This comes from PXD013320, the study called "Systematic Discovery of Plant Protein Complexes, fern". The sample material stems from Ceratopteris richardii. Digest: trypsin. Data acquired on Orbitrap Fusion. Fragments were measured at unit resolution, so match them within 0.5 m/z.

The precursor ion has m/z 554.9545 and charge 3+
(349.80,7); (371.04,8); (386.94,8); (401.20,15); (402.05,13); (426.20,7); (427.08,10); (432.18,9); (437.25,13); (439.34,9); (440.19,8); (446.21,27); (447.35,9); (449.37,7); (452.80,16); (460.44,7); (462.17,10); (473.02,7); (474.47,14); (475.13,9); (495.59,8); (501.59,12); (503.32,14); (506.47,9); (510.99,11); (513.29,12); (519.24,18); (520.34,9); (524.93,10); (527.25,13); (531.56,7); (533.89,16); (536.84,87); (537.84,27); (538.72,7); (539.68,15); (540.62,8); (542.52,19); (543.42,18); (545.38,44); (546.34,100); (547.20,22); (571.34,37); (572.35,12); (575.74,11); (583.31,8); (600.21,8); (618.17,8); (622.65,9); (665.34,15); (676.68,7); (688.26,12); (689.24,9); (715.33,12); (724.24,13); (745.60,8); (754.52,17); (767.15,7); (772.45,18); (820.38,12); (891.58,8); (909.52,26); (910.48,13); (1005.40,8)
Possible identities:
- SKDEAW[Dioxidation]AAGGSGILLR [85%]
Error: +2.6 ppm | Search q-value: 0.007 | Source protein: Photosystem II stability/assembly factor (KP509_10G037400, A0A8T2U0Z2) | Taxon: Ceratopteris richardii | Measured neutral mass: 1661.842 Da | Residues the ladder does not order: S1-K2, D3-A7, G12-I13, L15-R16
Peak annotations:
(349.80,7) <unassigned>; (371.04,8) <unassigned>; (386.94,8) <y8^2>; (401.20,15) <y3>; (402.05,13) <unassigned>; (426.20,7) <unassigned>; (427.08,10) <unassigned>; (432.18,9) <unassigned>; (437.25,13) <unassigned>; (439.34,9) <unassigned>; (440.19,8) <unassigned>; (446.21,27) <b8^2>; (447.35,9) <unassigned>; (449.37,7) <unassigned>; (452.80,16) <unassigned>; (460.44,7) <unassigned>; (462.17,10) <unassigned>; (473.02,7) <unassigned>; (474.47,14) <unassigned>; (475.13,9) <unassigned>; (495.59,8) <unassigned>; (501.59,12) <unassigned>; (503.32,14) <b10^2>; (506.47,9) <unassigned>; (510.99,11) <unassigned>; (513.29,12) <unassigned>; (519.24,18) <unassigned>; (520.34,9) <unassigned>; (524.93,10) <unassigned>; (527.25,13) <unassigned>; (531.56,7) <unassigned>; (533.89,16) <unassigned>; (536.84,87) <unassigned>; (537.84,27) <unassigned>; (538.72,7) <unassigned>; (539.68,15) <unassigned>; (540.62,8) <unassigned>; (542.52,19) <unassigned>; (543.42,18) <unassigned>; (545.38,44) <unassigned>; (546.34,100) <b11^2>; (547.20,22) <unassigned>; (571.34,37) <y5>; (572.35,12) <y5 iso1>; (575.74,11) <unassigned>; (583.31,8) <unassigned>; (600.21,8) <unassigned>; (618.17,8) <unassigned>; (622.65,9) <unassigned>; (665.34,15) <unassigned>; (676.68,7) <unassigned>; (688.26,12) <b14^2>; (689.24,9) <unassigned>; (715.33,12) <y7>; (724.24,13) <y14^2>; (745.60,8) <unassigned>; (754.52,17) <unassigned>; (767.15,7) <unassigned>; (772.45,18) <y8>; (820.38,12) <b7>; (891.58,8) <unassigned>; (909.52,26) <unassigned>; (910.48,13) <unassigned>; (1005.40,8) <b10>